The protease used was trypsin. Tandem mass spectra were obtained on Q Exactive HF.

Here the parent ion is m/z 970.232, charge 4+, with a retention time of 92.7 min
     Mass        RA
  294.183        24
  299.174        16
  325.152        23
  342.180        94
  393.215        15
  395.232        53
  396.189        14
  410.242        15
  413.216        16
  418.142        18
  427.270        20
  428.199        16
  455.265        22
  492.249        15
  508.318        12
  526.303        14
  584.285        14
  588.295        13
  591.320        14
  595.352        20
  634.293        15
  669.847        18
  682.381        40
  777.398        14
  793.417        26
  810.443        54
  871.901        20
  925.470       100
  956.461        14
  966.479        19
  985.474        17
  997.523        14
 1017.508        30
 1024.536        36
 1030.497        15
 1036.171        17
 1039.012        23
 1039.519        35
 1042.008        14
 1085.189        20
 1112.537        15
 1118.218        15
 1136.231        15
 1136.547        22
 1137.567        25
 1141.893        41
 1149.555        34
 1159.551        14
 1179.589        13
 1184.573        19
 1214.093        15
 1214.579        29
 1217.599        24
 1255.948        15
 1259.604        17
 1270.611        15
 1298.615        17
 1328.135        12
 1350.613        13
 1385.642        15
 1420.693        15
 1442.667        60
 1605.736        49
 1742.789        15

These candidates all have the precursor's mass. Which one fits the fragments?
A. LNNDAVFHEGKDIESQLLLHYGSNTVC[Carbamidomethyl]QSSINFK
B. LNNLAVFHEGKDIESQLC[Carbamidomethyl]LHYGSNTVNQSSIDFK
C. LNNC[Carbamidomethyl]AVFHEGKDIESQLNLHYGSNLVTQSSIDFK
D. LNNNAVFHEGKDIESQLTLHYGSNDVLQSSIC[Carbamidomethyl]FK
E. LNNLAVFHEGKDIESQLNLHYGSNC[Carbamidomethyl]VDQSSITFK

Pick E, LNNLAVFHEGKDIESQLNLHYGSNC[Carbamidomethyl]VDQSSITFK.

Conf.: 0.99
Annotated peaks: 294.183 y2; 395.232 y3; 508.318 y4; 595.352 y5; 682.381 y6; 810.443 y7; 925.470 y8; 1024.536 y9; 1184.573 y10; 1298.615 y11; 1385.642 y12; 1442.667 y13; 1605.736 y14; 1742.789 y15; 871.901 y15++; 985.474 y17++; 1042.008 y18++; 1149.555 y20++; 1270.611 y22++; 1328.135 y23++; 1420.693 y25++; 1036.171 y27+++; 1085.189 y28+++; 1118.218 y29+++; 1141.893 y30+++; 1179.589 y31+++; 1217.599 y32+++; 342.180 b3; 455.265 b4; 526.303 b5; 669.847 b12++; 793.417 y7-NH3; 325.152 b3-NH3; 427.270 a4; 299.174 int NLA; 413.216 int NNLA